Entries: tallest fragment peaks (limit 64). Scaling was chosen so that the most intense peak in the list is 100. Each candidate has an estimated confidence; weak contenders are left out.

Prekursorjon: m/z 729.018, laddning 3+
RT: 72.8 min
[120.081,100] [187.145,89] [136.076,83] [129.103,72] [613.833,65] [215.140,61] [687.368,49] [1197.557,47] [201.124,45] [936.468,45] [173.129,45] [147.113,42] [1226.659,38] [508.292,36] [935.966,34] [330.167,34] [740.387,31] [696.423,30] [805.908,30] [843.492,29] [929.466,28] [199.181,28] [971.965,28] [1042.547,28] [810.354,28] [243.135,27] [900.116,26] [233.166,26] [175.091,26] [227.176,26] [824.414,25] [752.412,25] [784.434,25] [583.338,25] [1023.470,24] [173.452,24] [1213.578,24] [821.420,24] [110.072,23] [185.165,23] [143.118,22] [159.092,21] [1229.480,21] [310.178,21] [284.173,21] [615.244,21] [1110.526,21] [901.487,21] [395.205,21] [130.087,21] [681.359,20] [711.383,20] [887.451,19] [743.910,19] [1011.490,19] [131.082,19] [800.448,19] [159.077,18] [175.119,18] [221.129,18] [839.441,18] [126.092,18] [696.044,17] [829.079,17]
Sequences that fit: {"IENTDHDGMTDLFLWLHK": 0.90}
Mods: none; Molecular formula: C98H145N25O30S; Monoisotopic mass: 2184.0310 Da; Matched intensity: 29%; Bonds covered: 7 of 17; Measured neutral mass: 2184.032 Da; Residues the ladder does not order: I1-E2, N3-D11, W15-L16
Annotation: 110.072 Imm-H, 120.081 Imm-F, 129.103 y1-H2O, 130.087 y1-NH3, 147.113 y1, 159.092 Imm-W, 215.140 a2, 243.135 b2, 284.173 y2, 330.167 internal TDL, 583.338 y4, 615.244 b11^2, 696.423 y5, 843.492 y6, 971.965 y16^2, 1229.480 b11

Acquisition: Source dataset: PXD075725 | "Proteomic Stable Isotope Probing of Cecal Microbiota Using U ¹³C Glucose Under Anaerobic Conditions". Sample conditions: organism: mouse cecal microbiota; treatment: 100% U-13C glucose labelling; medium: deoxygenated M9 medium with 0.3 g/L sodium thioglycolate; setting: anaerobic incubation. Proteins were proteolysed with trypsin. Spectra were acquired by HCD fragmentation; the instrument was Orbitrap Fusion Lumos.